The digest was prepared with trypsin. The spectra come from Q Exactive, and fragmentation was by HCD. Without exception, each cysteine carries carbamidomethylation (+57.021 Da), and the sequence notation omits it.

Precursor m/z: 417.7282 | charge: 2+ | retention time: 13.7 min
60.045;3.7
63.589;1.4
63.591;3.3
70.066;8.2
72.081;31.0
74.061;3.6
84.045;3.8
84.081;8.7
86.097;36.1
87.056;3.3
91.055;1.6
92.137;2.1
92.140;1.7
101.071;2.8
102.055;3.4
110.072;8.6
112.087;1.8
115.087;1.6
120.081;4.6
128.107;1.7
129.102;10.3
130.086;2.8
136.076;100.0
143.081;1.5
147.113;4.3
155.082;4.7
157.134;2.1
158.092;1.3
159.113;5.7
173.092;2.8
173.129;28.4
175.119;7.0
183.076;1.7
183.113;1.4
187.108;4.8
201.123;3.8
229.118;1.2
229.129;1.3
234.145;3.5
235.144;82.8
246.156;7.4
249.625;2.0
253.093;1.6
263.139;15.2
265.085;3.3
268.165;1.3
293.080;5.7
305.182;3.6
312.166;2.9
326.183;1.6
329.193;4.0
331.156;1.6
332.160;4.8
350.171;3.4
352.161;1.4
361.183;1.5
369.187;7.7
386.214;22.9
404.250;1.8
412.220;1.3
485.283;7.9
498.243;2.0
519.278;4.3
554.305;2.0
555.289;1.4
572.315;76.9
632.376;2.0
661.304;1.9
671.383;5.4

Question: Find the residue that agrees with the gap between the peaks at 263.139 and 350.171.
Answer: The step is 87.032; serine (S) has residue mass 87.032 and matches it.

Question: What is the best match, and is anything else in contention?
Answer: YVSVGPGR [0.99]

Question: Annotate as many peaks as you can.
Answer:
* 175.119 = y1
* 329.193 = y3
* 386.214 = y4
* 485.283 = y5
* 572.315 = y6
* 671.383 = y7
* 263.139 = b2
* 350.171 = b3
* 158.092 = y1-17
* 312.166 = y3-17
* 369.187 = y4-17
* 554.305 = y6-18
* 555.289 = y6-17
* 332.160 = b3-18
* 235.144 = a2
* 155.082 = int(GP)
* 159.113 = int(VS-28)
* 187.108 = int(VS)
* 60.045 = immonium S
* 70.066 = immonium P
* 72.081 = immonium V
* 112.087 = immonium R-17
* 136.076 = immonium Y

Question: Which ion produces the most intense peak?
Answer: You are looking at immonium Y at m/z 136.076, which corresponds to the immonium ion of tyrosine.

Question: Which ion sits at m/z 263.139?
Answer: m/z 263.139 = b2; the first 2 residues (YV), charge 1+.

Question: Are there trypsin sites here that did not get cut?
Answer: There are none.

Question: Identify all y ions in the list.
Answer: y1, y3, y4, y5, y6 and y7.